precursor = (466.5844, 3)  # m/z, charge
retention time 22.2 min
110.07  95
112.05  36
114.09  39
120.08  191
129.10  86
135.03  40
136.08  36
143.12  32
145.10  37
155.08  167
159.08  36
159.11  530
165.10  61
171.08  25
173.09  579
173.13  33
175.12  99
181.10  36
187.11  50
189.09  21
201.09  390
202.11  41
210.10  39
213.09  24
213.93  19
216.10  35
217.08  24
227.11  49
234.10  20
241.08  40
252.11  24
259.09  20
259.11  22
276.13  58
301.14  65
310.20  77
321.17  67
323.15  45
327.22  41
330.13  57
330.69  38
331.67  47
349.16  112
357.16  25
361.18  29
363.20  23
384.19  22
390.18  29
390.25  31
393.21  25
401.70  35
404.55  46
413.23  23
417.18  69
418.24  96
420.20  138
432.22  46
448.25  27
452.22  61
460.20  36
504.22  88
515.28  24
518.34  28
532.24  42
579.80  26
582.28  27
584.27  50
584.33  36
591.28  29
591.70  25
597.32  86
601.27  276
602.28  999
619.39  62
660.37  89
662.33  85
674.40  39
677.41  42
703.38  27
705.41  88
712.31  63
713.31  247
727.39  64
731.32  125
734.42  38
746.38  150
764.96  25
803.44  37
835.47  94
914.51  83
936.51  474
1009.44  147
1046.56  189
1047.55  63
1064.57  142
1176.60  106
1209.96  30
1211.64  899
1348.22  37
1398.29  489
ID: SVFQTTDTKSKR - firm
PTMs: none
Calculated monoisotopic mass: 1396.7310 Da
Bond coverage: 9 of 11
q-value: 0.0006
Source protein: Short coiled-coil protein (SCOC, Q9UIL1)
Observed mass: 1396.731 Da
Residues whose order the peaks leave open: S1-V2, S10-K11
Labelled peaks:
175.12 → y1
390.25 → y3
518.34 → y4
619.39 → y5
310.20 → y5^2+
734.42 → y6
835.47 → y7
418.24 → y7^2+
936.51 → y8
1064.57 → y9
1211.64 → y10
404.55 → y10^3+
187.11 → b2
1046.56 → y9-18
1047.55 → y9-17
597.32 → y10-18^2+
159.11 → a2
120.08 → imm F
Probable co-eluting peptide: AEEPGGHAY (2+, m/z 465.70): b2 201.09, b3 330.13, y3 390.18, y5 504.22, y6 601.27

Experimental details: This sample is of Homo sapiens origin. Experimental condition: material: primary tumor tissue (colon); clinical group: colorectal adenocarcinoma; extract: HLA class I peptides (W6/32 immunoprecipitation). Undigested sample; no protease applied. The experiment used Orbitrap Ascend as its mass spectrometer.